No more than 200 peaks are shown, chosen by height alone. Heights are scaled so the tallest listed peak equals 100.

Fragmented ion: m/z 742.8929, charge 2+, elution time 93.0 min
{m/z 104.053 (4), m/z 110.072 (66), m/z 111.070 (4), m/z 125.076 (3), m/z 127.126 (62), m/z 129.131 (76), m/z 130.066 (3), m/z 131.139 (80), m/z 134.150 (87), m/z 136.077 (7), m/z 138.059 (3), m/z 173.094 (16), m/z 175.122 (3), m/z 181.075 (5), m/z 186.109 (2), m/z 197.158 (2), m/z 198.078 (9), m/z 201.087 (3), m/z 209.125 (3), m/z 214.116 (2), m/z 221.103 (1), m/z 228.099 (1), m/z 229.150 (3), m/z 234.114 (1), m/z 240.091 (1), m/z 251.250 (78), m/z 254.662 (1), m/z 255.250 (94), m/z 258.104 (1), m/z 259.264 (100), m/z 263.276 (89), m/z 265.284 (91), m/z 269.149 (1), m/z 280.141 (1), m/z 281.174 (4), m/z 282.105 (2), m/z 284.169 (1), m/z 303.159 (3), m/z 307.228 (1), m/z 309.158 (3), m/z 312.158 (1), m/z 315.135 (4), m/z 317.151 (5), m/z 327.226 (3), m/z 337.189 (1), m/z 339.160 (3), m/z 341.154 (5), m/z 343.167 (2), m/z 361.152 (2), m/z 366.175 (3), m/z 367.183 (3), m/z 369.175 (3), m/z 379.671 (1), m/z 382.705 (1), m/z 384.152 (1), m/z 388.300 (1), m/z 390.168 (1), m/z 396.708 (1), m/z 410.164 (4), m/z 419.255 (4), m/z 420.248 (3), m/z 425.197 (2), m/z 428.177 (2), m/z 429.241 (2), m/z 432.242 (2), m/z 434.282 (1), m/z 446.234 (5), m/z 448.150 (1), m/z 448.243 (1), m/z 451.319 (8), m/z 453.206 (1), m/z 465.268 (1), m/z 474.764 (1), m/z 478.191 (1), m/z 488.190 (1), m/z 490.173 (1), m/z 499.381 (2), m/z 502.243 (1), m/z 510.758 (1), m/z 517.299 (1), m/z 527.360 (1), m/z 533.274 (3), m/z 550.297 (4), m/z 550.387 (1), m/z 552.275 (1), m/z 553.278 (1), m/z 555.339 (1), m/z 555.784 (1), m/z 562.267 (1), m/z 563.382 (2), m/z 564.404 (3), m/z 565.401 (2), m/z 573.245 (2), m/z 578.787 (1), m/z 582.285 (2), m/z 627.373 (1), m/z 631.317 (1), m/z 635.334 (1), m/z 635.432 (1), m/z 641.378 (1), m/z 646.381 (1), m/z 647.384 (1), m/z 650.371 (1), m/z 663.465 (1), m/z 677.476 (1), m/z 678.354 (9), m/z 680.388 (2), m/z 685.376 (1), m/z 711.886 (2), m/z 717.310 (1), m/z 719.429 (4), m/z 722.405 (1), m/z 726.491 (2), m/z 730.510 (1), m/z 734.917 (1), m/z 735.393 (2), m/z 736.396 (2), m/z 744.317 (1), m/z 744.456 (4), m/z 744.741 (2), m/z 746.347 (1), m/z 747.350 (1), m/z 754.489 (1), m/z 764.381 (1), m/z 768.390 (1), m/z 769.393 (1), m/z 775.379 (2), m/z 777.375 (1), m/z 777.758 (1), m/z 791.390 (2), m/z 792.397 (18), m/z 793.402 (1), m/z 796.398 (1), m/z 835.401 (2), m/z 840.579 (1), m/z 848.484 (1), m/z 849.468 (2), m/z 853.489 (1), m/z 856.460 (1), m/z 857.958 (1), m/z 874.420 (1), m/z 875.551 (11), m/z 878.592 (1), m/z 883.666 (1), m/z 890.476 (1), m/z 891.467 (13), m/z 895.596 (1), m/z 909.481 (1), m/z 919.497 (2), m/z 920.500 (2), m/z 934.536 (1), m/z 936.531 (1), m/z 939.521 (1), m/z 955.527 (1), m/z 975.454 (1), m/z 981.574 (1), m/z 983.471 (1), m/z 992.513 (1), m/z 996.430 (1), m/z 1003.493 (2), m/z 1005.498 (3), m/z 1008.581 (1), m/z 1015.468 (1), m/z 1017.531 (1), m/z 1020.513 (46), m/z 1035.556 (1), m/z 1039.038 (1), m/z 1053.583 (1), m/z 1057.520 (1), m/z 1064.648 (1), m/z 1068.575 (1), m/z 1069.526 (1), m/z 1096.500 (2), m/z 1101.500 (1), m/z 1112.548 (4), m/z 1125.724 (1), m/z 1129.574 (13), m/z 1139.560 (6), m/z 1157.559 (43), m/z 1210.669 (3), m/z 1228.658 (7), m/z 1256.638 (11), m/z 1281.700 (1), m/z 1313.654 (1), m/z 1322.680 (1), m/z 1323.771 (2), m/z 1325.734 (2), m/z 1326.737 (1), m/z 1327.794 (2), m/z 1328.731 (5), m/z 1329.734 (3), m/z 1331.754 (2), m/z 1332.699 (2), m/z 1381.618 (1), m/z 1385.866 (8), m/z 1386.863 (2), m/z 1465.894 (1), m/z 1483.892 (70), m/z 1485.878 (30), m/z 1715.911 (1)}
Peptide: (tmtpro)-NMQNVEHVPL
Reliability: almost certain, 99%
Mods: a TMTpro tag on the N-terminus; Mass error: -4.4 ppm; Intensity explained: 38%; Cleavages seen: 8 of 9; Neutral mass: 1483.771 Da; Peptide ends: one end was not made by the enzyme; Order not shown by the fragments: P9-L10
Peak annotations:
419.255: b1
550.297: b2
678.354: b3
792.397: b4
891.467: b5
1020.513: b6
1157.559: b7
1256.638: b8
533.274: b2-NH3
775.379: b4-NH3
1003.493: b6-NH3
1139.560: b7-H2O
992.513: a6
1129.574: a7
366.175: int. VEH
104.053: imm M
110.072: imm H
127.126: tag reporter
129.131: tag reporter
131.139: tag reporter
134.150: tag reporter
793.402: b4 isotope

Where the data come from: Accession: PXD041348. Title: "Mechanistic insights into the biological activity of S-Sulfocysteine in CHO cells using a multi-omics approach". Taxonomy: Cricetulus griseus. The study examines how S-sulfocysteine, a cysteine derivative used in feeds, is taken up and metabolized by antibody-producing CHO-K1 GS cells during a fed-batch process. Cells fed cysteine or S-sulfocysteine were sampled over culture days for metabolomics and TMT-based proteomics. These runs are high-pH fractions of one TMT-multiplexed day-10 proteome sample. Proteins were cut into peptides with trypsin. The spectra were recorded on timsTOF Pro.